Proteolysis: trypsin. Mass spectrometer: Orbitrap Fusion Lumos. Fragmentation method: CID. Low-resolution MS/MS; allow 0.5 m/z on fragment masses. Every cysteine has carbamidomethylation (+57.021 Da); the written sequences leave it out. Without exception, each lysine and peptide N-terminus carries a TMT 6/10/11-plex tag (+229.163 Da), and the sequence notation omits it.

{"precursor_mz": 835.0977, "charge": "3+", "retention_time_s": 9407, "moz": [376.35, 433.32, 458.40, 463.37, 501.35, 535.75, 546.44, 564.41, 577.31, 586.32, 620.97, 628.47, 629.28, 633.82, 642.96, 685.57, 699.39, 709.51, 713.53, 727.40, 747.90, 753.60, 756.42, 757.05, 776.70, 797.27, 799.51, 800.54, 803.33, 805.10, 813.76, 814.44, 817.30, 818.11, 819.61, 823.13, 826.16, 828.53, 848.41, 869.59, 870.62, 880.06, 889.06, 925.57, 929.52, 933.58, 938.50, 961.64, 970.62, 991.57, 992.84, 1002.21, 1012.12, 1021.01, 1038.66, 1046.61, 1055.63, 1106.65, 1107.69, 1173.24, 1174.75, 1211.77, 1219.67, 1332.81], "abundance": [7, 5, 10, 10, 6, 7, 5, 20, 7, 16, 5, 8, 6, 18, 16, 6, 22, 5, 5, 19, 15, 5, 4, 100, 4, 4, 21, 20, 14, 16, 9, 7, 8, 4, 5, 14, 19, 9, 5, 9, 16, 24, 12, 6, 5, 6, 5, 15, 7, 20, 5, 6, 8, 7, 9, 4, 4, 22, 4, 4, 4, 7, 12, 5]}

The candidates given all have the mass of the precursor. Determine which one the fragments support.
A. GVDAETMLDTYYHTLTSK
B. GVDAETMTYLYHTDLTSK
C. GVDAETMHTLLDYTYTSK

C (GVDAETMHTLLDYTYTSK). Matched b and y ion counts: 11 for A, 8 for B and 20 for C.

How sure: firm
Labelled peaks:
  376.35 y1
  463.37 y2
  501.35 b3
  546.44 y3-H2O
  564.41 y3
  577.31 b9-H2O++
  586.32 b9++
  633.82 b10-H2O++
  642.96 b10++
  699.39 b11++
  727.40 y4
  747.90 b12-H2O++
  757.05 b12++
  828.53 y5
  880.06 b14-H2O++
  889.06 b14++
  933.58 b7
  961.64 b15-H2O++
  970.62 b15++
  991.57 y6
  1002.21 y15++
  1012.12 b16-H2O++
  1021.01 b16++
  1055.63 b17-H2O++
  1106.65 y7
  1107.69 y7 iso1
  1219.67 y8
  1332.81 y9